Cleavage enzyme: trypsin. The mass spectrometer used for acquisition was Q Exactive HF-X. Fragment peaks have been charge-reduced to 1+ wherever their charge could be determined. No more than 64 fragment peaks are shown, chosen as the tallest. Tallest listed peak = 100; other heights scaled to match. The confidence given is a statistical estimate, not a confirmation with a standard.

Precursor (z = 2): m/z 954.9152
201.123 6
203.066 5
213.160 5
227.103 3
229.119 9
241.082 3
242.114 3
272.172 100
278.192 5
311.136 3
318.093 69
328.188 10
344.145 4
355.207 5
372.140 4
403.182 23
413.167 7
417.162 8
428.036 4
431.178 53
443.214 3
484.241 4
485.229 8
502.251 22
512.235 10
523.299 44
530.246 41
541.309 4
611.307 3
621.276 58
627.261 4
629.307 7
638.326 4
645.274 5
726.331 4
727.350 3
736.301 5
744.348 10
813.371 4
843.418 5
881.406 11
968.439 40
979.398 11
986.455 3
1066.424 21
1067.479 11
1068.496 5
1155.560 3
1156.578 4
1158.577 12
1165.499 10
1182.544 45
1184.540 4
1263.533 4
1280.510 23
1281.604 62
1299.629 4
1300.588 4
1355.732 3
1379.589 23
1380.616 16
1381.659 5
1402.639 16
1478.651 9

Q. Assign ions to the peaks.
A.
272.172  y2 +PR
621.276  y5 +PAT[Phospho]
736.301  y6 +D
979.398  y8 +NE
1066.424  y9 +S
1165.499  y10 +V
1280.510  y11 +D
1379.589  y12 +V
1478.651  y13 +V
203.066  b2 +SD
318.093  b3 +D
431.178  b4 +L
530.246  b5 +V
629.307  b6 +V
744.348  b7 +D
843.418  b8 +V
355.207  y3-H3PO4
523.299  y5-H3PO4
638.326  y6-H3PO4
881.406  y8-H3PO4
968.439  y9-H3PO4
1182.544  y11-H3PO4
1281.604  y12-H3PO4
413.167  b4-H2O
512.235  b5-H2O
611.307  b6-H2O
726.331  b7-H2O
403.182  a4
502.251  a5
201.123  int DL-CO
213.160  int LV
229.119  int DL
328.188  int DLV
344.145  int DDL
443.214  int DDLV

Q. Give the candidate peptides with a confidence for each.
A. SDDLVVDVSNEDPAT[Phospho]PR 99%

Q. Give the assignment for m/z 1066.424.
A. m/z 1066.424 is identified as y9, representing the last 9 residues (SNEDPATPR), charge 1+.

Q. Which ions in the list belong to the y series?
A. y2, y5, y6, y8, y9, y10, y11, y12 and y13.

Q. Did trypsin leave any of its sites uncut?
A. No.